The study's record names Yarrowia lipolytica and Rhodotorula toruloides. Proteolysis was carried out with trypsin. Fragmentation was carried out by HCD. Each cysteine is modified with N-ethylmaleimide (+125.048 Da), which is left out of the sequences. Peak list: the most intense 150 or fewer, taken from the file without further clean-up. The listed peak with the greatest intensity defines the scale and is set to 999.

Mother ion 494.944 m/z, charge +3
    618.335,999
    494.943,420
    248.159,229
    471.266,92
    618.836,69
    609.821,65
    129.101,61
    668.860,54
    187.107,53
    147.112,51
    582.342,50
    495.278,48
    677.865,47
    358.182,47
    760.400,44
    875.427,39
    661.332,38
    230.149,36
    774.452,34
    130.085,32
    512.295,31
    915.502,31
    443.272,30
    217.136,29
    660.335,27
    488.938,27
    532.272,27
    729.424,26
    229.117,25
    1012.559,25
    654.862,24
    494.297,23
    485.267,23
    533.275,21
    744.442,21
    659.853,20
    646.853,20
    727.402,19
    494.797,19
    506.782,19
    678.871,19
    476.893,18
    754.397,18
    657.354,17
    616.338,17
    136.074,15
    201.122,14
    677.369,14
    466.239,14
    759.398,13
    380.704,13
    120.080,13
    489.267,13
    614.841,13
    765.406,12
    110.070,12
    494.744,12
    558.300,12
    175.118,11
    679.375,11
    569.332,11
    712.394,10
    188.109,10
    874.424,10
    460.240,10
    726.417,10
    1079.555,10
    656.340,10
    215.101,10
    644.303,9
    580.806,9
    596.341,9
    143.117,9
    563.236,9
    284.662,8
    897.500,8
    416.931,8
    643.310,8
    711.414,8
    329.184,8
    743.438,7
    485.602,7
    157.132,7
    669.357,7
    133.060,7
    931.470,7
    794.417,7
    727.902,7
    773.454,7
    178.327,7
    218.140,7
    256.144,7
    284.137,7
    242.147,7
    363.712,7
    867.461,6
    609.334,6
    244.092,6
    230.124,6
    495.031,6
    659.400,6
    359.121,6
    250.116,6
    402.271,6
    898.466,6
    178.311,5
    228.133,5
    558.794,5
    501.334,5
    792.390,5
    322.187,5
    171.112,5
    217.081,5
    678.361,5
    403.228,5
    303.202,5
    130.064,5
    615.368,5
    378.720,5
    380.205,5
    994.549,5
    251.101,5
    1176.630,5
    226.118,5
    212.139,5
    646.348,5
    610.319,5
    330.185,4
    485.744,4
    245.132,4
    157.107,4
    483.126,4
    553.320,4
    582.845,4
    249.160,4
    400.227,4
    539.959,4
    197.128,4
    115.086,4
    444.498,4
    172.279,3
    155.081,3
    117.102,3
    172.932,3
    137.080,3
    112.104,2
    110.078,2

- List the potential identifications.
  RSNLPWLRPDTK
Match confidence: 0.99

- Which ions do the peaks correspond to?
  618.335 = b10++, 494.943 = precursor+++, 248.159 = y2, 471.266 = b4, 618.836 = b10++ iso1, 609.821 = b10-NH3++, 129.101 = y1-H2O, 668.860 = b11++, 147.112 = y1, 495.278 = precursor+++ iso1, 358.182 = b3, 230.149 = y2-H2O, 130.085 = y1-NH3, 512.295 = b8++, 915.502 = y7, 443.272 = a4, 488.938 = precursor-H2O+++, 729.424 = y6, 1012.559 = y8, 659.853 = b11-H2O++, 506.782 = y8++, 754.397 = b6, 616.338 = y5, 765.406 = int. PWLRPD, 712.394 = y6-NH3, 460.240 = y4, 284.662 = b5++, 897.500 = y7-H2O, 711.414 = y6-H2O, 669.357 = b11++ iso1, 256.144 = int. PW-CO, 284.137 = int. PW, 609.334 = b10-H2O++, 228.133 = int. NL, 217.081 = int. DT, 994.549 = y8-H2O, 610.319 = b10-NH3++ iso1, 553.320 = int. PWLR, 249.160 = y2 iso1

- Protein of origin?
  S-adenosylmethionine synthase (AAT19DRAFT_13771, A0A2T0A9U3, Rhodotorula toruloides), residues 197 to 208 (not unique: other genes encoding it, 3).

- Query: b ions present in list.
  b3, b4, b5, b6, b8, b10 and b11.